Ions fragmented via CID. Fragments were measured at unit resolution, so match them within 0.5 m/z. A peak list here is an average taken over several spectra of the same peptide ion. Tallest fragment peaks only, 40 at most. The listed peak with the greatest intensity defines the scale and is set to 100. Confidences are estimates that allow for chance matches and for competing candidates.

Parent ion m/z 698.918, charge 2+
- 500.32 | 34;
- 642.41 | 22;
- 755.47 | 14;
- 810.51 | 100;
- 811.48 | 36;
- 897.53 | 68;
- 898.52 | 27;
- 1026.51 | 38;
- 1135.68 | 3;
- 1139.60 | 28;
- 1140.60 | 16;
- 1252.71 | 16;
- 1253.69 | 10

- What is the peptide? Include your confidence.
  - (+144.10)-LIESPAPGIISR [99%]

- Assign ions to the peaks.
  810.51 is y8 | 897.53 is y9 | 1026.51 is y10 | 811.48 is y8 iso1 | 500.32 is b3 | 1139.60 is y11 | 898.52 is y9 iso1 | 642.41 is y6 | 1140.60 is y11 iso1 | 755.47 is b6 | 1135.68 is b10